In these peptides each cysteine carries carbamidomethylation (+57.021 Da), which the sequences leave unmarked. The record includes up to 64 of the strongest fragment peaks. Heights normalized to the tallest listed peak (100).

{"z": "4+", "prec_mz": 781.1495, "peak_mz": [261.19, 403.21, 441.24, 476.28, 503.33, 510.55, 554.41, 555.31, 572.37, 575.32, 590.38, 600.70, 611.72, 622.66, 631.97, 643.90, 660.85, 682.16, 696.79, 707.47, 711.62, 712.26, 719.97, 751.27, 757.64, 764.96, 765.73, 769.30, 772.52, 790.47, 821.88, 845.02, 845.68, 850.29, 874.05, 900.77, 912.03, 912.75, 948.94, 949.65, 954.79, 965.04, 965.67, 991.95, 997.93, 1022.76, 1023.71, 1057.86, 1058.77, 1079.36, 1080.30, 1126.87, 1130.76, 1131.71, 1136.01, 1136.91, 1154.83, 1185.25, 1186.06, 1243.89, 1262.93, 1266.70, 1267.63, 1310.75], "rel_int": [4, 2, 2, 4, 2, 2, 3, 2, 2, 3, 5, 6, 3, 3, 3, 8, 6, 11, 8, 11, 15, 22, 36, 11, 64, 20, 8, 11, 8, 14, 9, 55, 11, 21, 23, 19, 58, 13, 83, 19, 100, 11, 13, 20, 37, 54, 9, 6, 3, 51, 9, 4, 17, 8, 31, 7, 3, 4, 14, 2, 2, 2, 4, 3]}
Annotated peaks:
b_2	261.19
b_4	503.33
b_5	590.38
y_18³⁺	643.90
y_12²⁺	660.85
y_19³⁺	682.16
y_13²⁺	696.79
y_20³⁺	719.97
y_21³⁺	757.64
y_14²⁺	764.96
y_22³⁺ or b_21³⁺	790.47
y_15²⁺ or b_22-H2O³⁺	821.88
y_23³⁺	845.02
y_16²⁺	850.29
y_24³⁺	874.05
y_17²⁺	900.77
y_25³⁺	912.03
y_26³⁺	954.79
y_18²⁺	965.04
y_27³⁺	997.93
y_19²⁺	1022.76
y_20²⁺	1079.36
y_21²⁺	1136.01
y_11	1154.83
Sequence: MEQNSYVIIDETGIHAR(+10)PATMLVQTASK(+8)
Posterior probability: 0.99
Mods: a heavy SILAC label on R17 and a heavy SILAC label on K28
Molecular formula: C121[13C]12H219N31[15N]6O44S2
Mass error: -0.4 ppm
Matched intensity: 64%
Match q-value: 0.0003
Measured neutral mass: 3120.569 Da
Order not shown by the fragments: Y6-V7, G13-I14, P18-K28

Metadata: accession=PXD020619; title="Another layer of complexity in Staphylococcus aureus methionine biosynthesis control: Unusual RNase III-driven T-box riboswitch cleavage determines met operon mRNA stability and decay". Sample origin: Staphylococcus aureus subsp. aureus str. Newman. The sample: strain: Newman; material: cells; medium: chemically defined medium without methionine; treatment: methionine addition after methionine deprivation; dose: 10 mM methionine. The digesting enzyme was trypsin. MS2 resolution: low (0.5 m/z tolerance).